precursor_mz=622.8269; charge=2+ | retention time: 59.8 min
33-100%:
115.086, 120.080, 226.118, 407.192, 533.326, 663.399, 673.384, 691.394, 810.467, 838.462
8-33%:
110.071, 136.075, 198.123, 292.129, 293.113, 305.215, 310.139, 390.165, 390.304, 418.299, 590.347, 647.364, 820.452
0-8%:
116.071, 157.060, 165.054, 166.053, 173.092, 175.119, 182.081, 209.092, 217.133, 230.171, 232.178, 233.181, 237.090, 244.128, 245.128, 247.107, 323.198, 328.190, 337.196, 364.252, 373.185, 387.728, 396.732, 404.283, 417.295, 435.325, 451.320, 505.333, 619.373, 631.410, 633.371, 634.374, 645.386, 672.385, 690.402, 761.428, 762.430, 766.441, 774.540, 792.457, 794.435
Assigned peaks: 182.081 = y1 +Y, 310.139 = y2 +Q, 407.192 = y3 +P, 418.299 = b1 +[TMTpro]-I, 533.326 = b2 +D, 590.347 = b3 +G, 691.394 = b4 +T, 838.462 = b5 +F, 292.129 = y2-H2O, 293.113 = y2-NH3, 390.165 = y3-NH3, 673.384 = b4-H2O, 820.452 = b5-H2O, 390.304 = a1, 505.333 = a2, 663.399 = a4, 810.467 = a5, 198.123 = int PQ-CO, 217.133 = int FP-CO, 226.118 = int PQ, 245.128 = int FP, 373.185 = int FPQ, 120.080 = immonium F, 136.075 = immonium Y, 305.215 = whole tag
Peptide: [TMTpro]-IDGTFPQY
Chance of being right: 0.99
Mods: a TMTpro tag on the N-terminus
Elemental formula: C52[13C]7H86N10[15N]2O17
Calculated monoisotopic mass: 1243.6409 Da
Mass error: -1.4 ppm
Source protein: Adenylyltransferase and sulfurtransferase MOCS3 (MOCS3, O95396)
Species: Homo sapiens
Stretches of unproven order: none

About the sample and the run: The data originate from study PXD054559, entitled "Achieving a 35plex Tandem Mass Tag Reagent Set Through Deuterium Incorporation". Sample species: Homo sapiens. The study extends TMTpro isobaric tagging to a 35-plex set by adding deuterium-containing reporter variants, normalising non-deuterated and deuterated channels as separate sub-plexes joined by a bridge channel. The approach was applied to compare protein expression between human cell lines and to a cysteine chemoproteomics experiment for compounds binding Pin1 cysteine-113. Recorded for this sample: material: cells. The proteins were cleaved with trypsin. These are HCD spectra.